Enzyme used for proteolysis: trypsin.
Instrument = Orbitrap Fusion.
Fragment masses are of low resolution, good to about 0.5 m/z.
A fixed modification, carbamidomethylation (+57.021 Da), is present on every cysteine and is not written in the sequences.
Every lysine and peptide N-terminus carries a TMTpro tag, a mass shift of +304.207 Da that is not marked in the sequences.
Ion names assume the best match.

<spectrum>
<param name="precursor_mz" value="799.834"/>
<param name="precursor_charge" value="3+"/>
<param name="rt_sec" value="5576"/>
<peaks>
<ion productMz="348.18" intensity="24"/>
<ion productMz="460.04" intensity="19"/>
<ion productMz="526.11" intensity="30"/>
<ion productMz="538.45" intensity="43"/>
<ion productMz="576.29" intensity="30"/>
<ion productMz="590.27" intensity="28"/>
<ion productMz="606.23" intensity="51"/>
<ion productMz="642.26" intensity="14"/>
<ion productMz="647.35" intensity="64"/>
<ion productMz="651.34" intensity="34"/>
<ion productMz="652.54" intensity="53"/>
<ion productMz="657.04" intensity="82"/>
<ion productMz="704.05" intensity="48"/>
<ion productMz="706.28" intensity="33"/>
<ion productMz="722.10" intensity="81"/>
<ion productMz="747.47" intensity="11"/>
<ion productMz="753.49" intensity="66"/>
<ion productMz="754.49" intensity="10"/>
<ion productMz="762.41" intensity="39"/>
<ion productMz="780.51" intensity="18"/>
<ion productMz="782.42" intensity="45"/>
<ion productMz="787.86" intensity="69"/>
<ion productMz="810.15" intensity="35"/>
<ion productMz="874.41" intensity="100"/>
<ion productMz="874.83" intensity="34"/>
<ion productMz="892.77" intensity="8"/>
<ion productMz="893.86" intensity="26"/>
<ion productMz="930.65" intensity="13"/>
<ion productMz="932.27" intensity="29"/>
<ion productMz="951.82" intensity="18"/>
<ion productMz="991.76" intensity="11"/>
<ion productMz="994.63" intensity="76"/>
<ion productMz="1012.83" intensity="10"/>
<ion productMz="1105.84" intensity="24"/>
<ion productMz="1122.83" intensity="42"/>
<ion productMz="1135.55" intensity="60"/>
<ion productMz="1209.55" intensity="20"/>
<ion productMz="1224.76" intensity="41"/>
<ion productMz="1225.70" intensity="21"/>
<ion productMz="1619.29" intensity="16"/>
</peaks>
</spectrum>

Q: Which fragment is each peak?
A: 538.45 is y2 +SK | 651.34 is y3 +I | 892.77 is y5 +LQ | 991.76 is y6 +V | 526.11 is b4++ | 590.27 is b6++ +GA | 647.35 is b7++ +D | 704.05 is b8++ +L | 753.49 is b9++ +V | 810.15 is b10++ +L | 874.41 is b11++ +Q | 930.65 is b12++ +I | 348.18 is a1 | 780.51 is a2

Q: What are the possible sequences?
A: AKEIGADLVLQISK (99%)